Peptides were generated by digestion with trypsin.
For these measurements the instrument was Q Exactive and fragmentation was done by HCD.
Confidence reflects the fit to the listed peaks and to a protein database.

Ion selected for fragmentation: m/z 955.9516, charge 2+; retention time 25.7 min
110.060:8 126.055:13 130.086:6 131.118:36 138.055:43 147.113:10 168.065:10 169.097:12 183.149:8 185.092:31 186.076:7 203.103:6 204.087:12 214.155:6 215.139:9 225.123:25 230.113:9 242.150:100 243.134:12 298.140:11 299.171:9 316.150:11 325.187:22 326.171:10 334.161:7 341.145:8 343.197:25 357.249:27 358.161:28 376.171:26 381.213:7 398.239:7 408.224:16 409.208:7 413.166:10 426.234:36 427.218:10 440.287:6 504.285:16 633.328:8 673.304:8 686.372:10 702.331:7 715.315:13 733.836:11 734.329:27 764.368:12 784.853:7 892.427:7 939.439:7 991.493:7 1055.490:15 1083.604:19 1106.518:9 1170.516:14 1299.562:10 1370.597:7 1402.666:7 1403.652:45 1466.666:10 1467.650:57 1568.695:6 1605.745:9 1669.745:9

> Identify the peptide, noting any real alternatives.
1. LQTTPAQDYEMEM[Oxidation]PIK [high, 99%]

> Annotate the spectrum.
y1-NH3 = 130.09, y1 = 147.11, internal PA = 169.10, internal TT-H2O = 185.09, internal TT = 203.10, a2 = 214.16, b2-NH3 = 225.12, internal QT = 230.11, b2 = 242.15, b3-H2O = 325.19, b3-NH3 = 326.17, b3 = 343.20, y3 = 357.25, b4-H2O = 426.23, b4-NH3 = 427.22, y4-CH4SO = 440.29, y4 = 504.29, y5 = 633.33, y12-CH4SO²⁺ = 702.33, y12²⁺ = 734.33, y6 = 764.37, y13²⁺ = 784.85, y10 = 1299.56, y11 = 1370.60, y12-CH4SO = 1403.65, y12 = 1467.65, y13 = 1568.70, y14-CH4SO = 1605.75, y14 = 1669.75

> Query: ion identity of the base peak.
m/z 242.150 is due to b2, that is, the first 2 residues (LQ), charge 1+.

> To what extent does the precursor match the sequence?
+4.4 ppm, based on a calculated m/z of 955.9474.